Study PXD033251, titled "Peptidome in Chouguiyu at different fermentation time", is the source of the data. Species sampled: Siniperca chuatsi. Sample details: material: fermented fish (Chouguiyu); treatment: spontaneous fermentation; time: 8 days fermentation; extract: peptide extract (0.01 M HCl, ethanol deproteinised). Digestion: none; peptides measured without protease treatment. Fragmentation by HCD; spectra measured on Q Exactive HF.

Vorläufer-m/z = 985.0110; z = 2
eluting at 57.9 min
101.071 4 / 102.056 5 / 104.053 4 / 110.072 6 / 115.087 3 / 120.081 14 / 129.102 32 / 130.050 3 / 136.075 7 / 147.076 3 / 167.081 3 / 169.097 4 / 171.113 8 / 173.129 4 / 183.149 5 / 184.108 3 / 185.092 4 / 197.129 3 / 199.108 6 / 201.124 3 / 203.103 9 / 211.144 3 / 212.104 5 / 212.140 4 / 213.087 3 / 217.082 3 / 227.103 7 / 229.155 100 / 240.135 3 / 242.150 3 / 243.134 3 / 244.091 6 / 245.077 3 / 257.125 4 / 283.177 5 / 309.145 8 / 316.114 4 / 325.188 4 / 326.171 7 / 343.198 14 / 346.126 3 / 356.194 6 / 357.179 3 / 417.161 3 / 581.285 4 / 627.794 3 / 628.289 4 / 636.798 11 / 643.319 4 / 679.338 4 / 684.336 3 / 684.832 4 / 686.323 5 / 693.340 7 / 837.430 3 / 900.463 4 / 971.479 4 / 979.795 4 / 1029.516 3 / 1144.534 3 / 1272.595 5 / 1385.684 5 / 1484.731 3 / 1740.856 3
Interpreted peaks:
y2 229.155
y3 343.198
b12^2 636.798
a2 171.113
b13^2 693.340
y3-NH3 326.171
internal DQ 244.091
b2 199.108
internal VAAN 356.194
internal NP 212.104
internal PGK 283.177
b13 1385.684
b12 1272.595
imm(E) 102.056
internal AAN 257.125
imm(M) 104.053
b6 643.319
y3-H2O 325.188
b12-NH3^2 628.289
internal SL-CO 173.129
b9 900.463
b13-NH3^2 684.832
imm(Q) 101.071
y2-H2O 211.144
b11 1144.534
internal DQI 357.179
b14 1484.731
internal ED 245.077
b12-H2O^2 627.794
b17 1740.856
internal QI 242.150
internal SL 201.124
b10 1029.516
b13-H2O^2 684.336
internal LE 243.134
internal NP-CO 184.108
internal ED-CO 217.082
Suggested sequence: TPGKMQGSLEDQIVAANPL
Chance of being right: 99%
Runners-up: -
Modifications: none | Molecular formula: C84H141N23O29S | Mass error: +4.5 ppm | Cleavages seen: 10 of 18 | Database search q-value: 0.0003 | Order taken from the database: T1-P2, G3-Q6, G7-L9, P18-L19